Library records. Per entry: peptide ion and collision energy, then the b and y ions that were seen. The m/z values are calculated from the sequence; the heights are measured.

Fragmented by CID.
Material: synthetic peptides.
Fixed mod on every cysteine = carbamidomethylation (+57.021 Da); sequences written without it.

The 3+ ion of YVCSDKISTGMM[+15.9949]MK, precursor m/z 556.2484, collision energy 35
213.098 1% y3 2+
263.139 9% b2
278.153 1% y2
278.618 1% y4 2+
307.129 1% y5 2+
357.653 2% y6 2+
377.165 1% b6 2+
401.169 2% y7 2+
423.170 5% b3
425.189 2% y3
433.707 3% b7 2+
477.223 2% b8 2+
510.202 3% b4
556.229 1% y4
556.258 1% b10 2+
579.272 3% y10 2+
613.251 7% y5
622.788 10% y11 2+
625.229 1% b5
695.296 4% b12 2+
702.803 100% y12 2+
714.298 5% y6
752.337 6% y13 2+
753.324 4% b6
760.816 1% b13 2+
801.330 5% y7
866.408 3% b7
914.414 1% y8
953.440 1% b8
1042.509 1% y9
1054.487 1% b9
1111.509 1% b10

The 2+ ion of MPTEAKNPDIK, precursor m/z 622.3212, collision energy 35
229.101 2% b2
260.197 50% y2
330.148 4% b3
357.711 1% y6 2+
375.224 2% y3
386.687 1% b7 2+
393.229 2% y7 2+
435.213 1% b8 2+
457.751 2% y8 2+
459.191 7% b4
472.277 14% y4
492.726 9% b9 2+
508.275 27% y9 2+
530.228 9% b5
549.268 11% b10 2+
556.801 66% y10 2+
586.320 21% y5
658.323 14% b6
714.414 15% y6
772.366 12% b7
785.452 23% y7
869.419 3% b8
914.494 11% y8
984.445 100% b9
1015.542 15% y9
1097.530 17% b10
1112.595 8% y10

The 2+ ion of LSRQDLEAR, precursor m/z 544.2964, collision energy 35
175.119 6% y1
201.123 1% b2
243.145 1% b4 2+
246.156 68% y2
300.659 1% b5 2+
302.158 1% y5 2+
357.201 5% b6 2+
357.224 5% b3
366.188 1% y6 2+
375.199 3% y3
421.722 1% b7 2+
444.238 4% y7 2+
457.241 1% b8 2+
485.283 2% b4
487.754 3% y8 2+
488.283 54% y4
600.310 58% b5
603.310 5% y5
713.394 9% b6
731.368 10% y6
842.437 100% b7
887.469 1% y7
913.474 12% b8
974.501 1% y8

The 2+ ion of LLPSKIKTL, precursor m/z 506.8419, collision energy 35
227.175 7% b2
233.150 2% y2
270.181 1% b5 2+
324.228 1% b3
345.231 1% y6 2+
361.245 1% y3
390.771 1% b7 2+
393.758 100% y7 2+
411.260 1% b4
441.295 9% b8 2+
450.300 3% y8 2+
474.329 2% y4
539.355 1% b5
602.424 1% y5
652.439 1% b6
689.456 1% y6
780.534 2% b7
786.508 30% y7
881.582 1% b8
899.592 1% y8

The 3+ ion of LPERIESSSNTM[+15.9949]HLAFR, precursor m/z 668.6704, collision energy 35
197.116 2% y3 2+
211.144 2% b2
248.648 7% b4 2+
305.190 2% b5 2+
322.187 45% y2
340.187 6% b3
369.711 11% b6 2+
393.224 51% y3
395.705 10% y6 2+
413.227 9% b7 2+
446.229 36% y7 2+
496.288 18% b4
500.259 19% b9 2+
503.250 34% y8 2+
506.309 64% y4
546.766 28% y9 2+
557.280 16% b10 2+
590.282 19% y10 2+
607.804 29% b11 2+
609.372 48% b5
643.367 100% y5
681.322 13% b12 2+
698.320 8% y12 2+
738.414 41% b6
749.851 37% b13 2+
754.862 14% y13 2+
790.403 47% y6
806.393 42% b14 2+
825.446 14% b7
832.912 22% y14 2+
841.912 41% b15 2+
891.451 18% y7
897.434 20% y15 2+
912.479 14% b8
915.446 27% b16 2+
945.960 17% y16 2+
999.511 20% b9
1005.493 9% y8
1092.526 13% y9
1113.553 23% b10
1179.557 5% y10
1214.601 4% b11
1266.590 1% y11
1361.637 8% b12
1498.695 1% b13

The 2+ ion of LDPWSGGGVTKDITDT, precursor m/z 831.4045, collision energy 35
235.092 1% y2
326.171 1% b3
336.140 5% y3
449.224 1% y4
475.245 1% y9 2+
512.250 4% b4
532.267 1% y11 2+
564.251 3% y5
599.282 10% b5
607.296 10% b12 2+
656.304 7% b6
663.838 8% b13 2+
668.823 2% y13 2+
692.346 8% y6
713.325 8% b7
714.362 32% b14 2+
717.349 80% y14 2+
770.347 8% b8
771.875 100% b15 2+
774.862 11% y15 2+
793.394 12% y7
869.415 10% b9
892.462 3% y8
949.484 5% y9
970.463 5% b10
1006.505 5% y10
1063.527 15% y11
1098.558 9% b11
1150.559 9% y12
1213.585 5% b12
1326.669 17% b13
1336.638 1% y13
1427.717 2% b14
1433.691 2% y14

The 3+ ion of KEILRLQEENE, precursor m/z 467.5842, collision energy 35
148.060 6% y1
186.118 1% b3 2+
258.145 1% b2
262.103 2% y2
320.711 5% b5 2+
371.229 1% b3
377.253 3% b6 2+
391.146 1% y3
441.282 31% b7 2+
459.220 9% y7 2+
484.313 1% b4
505.803 18% b8 2+
515.762 1% y8 2+
520.189 1% y4
570.325 35% b9 2+
572.304 1% y9 2+
627.346 100% b10 2+
636.825 2% y10 2+
640.414 1% b5
648.247 1% y5
753.498 1% b6
761.331 1% y6
881.557 1% b7
1010.599 1% b8

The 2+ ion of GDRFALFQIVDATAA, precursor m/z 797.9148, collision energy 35
262.140 1% y3
329.157 1% b3
333.177 1% y4
404.211 1% b7 2+
448.204 1% y5
468.240 1% b8 2+
476.225 2% b4
547.262 5% b5
547.272 5% y6
574.317 3% b10 2+
631.830 2% b11 2+
660.346 13% b6
660.356 13% y7
667.349 6% b12 2+
717.872 22% b13 2+
753.391 100% b14 2+
769.404 3% y14 2+
788.415 9% y8
807.415 4% b7
935.473 6% b8
935.483 6% y9
1048.557 8% b9
1048.567 8% y10
1119.604 2% y11
1147.626 10% b10
1262.653 2% b11
1266.673 1% y12
1333.690 3% b12
1434.738 1% b13

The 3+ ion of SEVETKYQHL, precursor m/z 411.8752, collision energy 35
132.102 2% y1
135.084 1% y2 2+
199.113 1% y3 2+
217.082 13% b2
269.161 1% y2
280.645 1% y4 2+
316.150 2% b3
337.671 1% b6 2+
344.692 1% y5 2+
395.216 9% y6 2+
397.219 2% y3
419.203 1% b7 2+
445.193 1% b4
459.738 6% y7 2+
483.232 1% b8 2+
509.272 100% y8 2+
546.241 1% b5
551.762 5% b9 2+
560.283 3% y4
573.793 4% y9 2+
674.336 2% b6
688.378 1% y5
789.425 1% y6
918.468 1% y7
965.457 1% b8

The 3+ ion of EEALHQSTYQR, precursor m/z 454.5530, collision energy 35
152.092 1% y2 2+
175.119 1% y1
233.624 3% y3 2+
259.092 1% b2
284.148 3% y4 2+
290.640 1% b5 2+
303.178 5% y2
327.664 1% y5 2+
330.130 1% b3
354.669 1% b6 2+
391.693 1% y6 2+
398.185 1% b7 2+
443.214 100% b4
448.709 1% b8 2+
460.223 10% y7 2+
466.241 19% y3
516.765 8% y8 2+
552.283 13% y9 2+
567.289 7% y4
580.273 1% b5
594.270 1% b10 2+
616.805 1% y10 2+
654.321 2% y5
708.331 1% b6
782.379 1% y6
795.363 1% b7
896.411 1% b8
919.438 1% y7
1032.522 1% y8

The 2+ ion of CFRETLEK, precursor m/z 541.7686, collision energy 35
245.647 1% y4 2+
276.155 11% y2
297.129 1% b4 2+
308.106 1% b2
310.169 1% y5 2+
347.652 1% b5 2+
388.219 1% y6 2+
389.239 7% y3
404.195 4% b6 2+
461.753 1% y7 2+
464.207 5% b3
468.716 5% b7 2+
490.287 15% y4
593.250 16% b4
619.330 4% y5
694.298 11% b5
775.431 5% y6
807.382 50% b6
922.499 1% y7
936.424 100% b7

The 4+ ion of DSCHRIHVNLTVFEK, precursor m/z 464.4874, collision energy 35
147.113 5% y1
203.066 2% b2
212.116 6% y3 2+
219.424 2% b5 3+
250.582 1% b4 2+
257.118 1% b6 3+
261.650 13% y4 2+
276.155 6% y2
312.174 7% y5 2+
335.828 2% b8 3+
363.097 2% b3
368.716 6% y6 2+
385.174 2% b6 2+
400.564 4% y10 3+
411.537 20% b10 3+
423.224 75% y3
425.737 4% y7 2+
453.704 32% b7 2+
475.271 3% y8 2+
478.242 2% b12 3+
498.284 4% y12 3+
500.156 1% b4
503.238 15% b8 2+
522.292 95% y4
527.265 3% b13 3+
543.801 3% y9 2+
551.628 17% y13 3+
560.259 46% b9 2+
600.343 3% y10 2+
616.801 100% b10 2+
623.340 39% y5
656.257 3% b5
667.325 33% b11 2+
678.393 1% y11 2+
716.859 16% b12 2+
736.424 7% y6
769.341 1% b6
790.394 4% b13 2+
850.467 1% y7
854.915 1% b14 2+
870.454 1% y14 2+
906.400 1% b7
949.535 1% y8
1005.468 1% b8
1232.595 1% b10